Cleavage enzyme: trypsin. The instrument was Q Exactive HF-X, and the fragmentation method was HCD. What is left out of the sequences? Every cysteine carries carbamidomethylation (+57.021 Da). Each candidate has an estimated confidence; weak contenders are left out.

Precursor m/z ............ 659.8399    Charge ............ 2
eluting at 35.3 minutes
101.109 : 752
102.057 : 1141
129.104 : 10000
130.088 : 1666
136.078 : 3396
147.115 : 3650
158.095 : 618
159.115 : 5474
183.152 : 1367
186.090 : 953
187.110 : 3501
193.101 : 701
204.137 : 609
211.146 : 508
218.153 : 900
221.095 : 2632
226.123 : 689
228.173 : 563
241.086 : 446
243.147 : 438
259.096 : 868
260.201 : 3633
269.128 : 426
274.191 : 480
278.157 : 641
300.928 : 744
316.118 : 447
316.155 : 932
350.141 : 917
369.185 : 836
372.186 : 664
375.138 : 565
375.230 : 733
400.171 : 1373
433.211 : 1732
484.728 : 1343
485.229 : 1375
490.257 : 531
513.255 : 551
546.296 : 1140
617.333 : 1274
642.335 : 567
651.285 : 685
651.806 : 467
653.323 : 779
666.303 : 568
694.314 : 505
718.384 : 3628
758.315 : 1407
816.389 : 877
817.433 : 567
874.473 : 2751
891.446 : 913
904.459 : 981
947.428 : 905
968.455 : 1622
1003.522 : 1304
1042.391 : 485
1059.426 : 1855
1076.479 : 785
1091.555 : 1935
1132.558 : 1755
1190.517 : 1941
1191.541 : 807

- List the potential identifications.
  {"SVEEGVTAINDGK": "high, 99%"}

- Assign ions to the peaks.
  129.104 -> y1-H2O, 159.115 -> a2, 147.115 -> y1, 718.384 -> y7, 187.110 -> b2, 874.473 -> y9, 1132.558 -> y11, 433.211 -> y4, 130.088 -> y1-NH3, 1003.522 -> y10, 617.333 -> y6, 102.057 -> imm. E, 546.296 -> y5, 316.155 -> b3, 101.109 -> imm. K, 204.137 -> y2, 316.118 -> int. EEG
Looks chimeric with: KNEMYYDDIK (2+), giving 243.147 -> b2, 260.201 -> y2, 375.230 -> y3, 490.257 -> y4, 653.323 -> y5, 666.303 -> b5, 816.389 -> y6, 947.428 -> y7, 1059.426 -> b8, 1076.479 -> y8, 1190.517 -> y9